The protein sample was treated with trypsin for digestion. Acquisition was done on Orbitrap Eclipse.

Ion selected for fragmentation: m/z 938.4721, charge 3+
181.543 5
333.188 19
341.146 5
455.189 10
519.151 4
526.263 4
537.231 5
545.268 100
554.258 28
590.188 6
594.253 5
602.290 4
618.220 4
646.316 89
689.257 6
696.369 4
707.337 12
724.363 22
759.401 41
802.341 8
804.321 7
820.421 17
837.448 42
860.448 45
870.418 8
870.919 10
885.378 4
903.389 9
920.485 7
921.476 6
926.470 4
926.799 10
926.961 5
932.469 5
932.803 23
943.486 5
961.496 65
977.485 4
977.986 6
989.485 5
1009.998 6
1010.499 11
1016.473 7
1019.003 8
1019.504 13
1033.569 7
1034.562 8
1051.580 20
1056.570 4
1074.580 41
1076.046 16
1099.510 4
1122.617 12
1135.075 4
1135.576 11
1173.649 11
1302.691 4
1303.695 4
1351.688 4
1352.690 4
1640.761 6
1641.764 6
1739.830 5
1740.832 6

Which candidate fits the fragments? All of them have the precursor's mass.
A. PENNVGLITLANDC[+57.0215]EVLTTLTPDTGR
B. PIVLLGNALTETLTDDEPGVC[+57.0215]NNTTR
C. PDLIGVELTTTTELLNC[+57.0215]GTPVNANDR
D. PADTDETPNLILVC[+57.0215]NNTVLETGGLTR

Choice A, PENNVGLITLANDC[+57.0215]EVLTTLTPDTGR.

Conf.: confident, 99%
Ion assignments: y3 333.188 | b3 341.146 | b4 455.189 | internal NDC[+57.0215]E 519.151 | a5 526.263 | b5-NH3 537.231 | y5 545.268 | b5 554.258 | b6-NH3 594.253 | y6 646.316 | a7 696.369 | b7-NH3 707.337 | b7 724.363 | y7 759.401 | b8-NH3 820.421 | b8 837.448 | y8 860.448 | b9-H2O 920.485 | b9-NH3 921.476 | prec-H2O^3 932.469 | prec-NH3^3 932.803 | y9-H2O 943.486 | y9 961.496 | b10-H2O 1033.569 | b10-NH3 1034.562 | b10 1051.580 | y10-H2O 1056.570 | y10 1074.580 | b11 1122.617 | y11 1173.649 | y12 1302.691 | y12 isotope 1303.695 | b13 1351.688 | b13 isotope 1352.690 | b15 1640.761 | b15 isotope 1641.764 | b16 1739.830 | b16 isotope 1740.832